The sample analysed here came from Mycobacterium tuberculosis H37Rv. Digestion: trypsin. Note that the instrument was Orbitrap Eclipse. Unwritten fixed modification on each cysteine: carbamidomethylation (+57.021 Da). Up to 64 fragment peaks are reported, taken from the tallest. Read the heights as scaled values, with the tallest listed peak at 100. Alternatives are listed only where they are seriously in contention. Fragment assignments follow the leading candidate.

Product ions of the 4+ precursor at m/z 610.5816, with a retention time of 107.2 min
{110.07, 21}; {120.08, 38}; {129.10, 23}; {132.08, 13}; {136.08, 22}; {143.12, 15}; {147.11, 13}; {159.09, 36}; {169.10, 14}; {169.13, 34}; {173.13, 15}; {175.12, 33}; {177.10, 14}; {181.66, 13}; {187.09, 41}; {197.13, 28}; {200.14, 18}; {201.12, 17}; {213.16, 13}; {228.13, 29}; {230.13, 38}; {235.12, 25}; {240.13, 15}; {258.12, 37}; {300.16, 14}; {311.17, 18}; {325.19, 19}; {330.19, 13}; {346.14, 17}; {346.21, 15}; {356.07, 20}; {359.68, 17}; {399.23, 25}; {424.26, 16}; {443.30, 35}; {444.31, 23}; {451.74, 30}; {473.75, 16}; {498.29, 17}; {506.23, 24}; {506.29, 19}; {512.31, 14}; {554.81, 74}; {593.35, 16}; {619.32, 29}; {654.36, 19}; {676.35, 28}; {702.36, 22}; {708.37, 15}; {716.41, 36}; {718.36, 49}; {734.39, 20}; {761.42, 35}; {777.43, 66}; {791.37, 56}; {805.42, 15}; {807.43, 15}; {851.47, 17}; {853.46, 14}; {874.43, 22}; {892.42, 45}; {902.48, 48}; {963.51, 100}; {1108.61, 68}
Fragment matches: 175.12 -> y1 | 761.42 -> y6 | 506.29 -> y8 2+ | 1108.61 -> y9 | 554.81 -> y9 2+ | 506.23 -> b4 | 619.32 -> b5 | 676.35 -> b6 | 791.37 -> b7 | 892.42 -> b8 | 200.14 -> y3-NH3 2+ | 716.41 -> y12-NH3 2+ | 902.48 -> y16-NH3 2+ | 110.07 -> imm H | 136.08 -> imm Y
Top candidate: RGEYLGDTVQVIPHITDEIKR, probable, 90%
PTMs: none
Elemental formula: C107H175N31O34
Cleavages seen: 9 of 20
Source protein: CTP synthase (pyrG, P9WHK7)
Taxon: Mycobacterium tuberculosis
Measured neutral mass: 2438.297 Da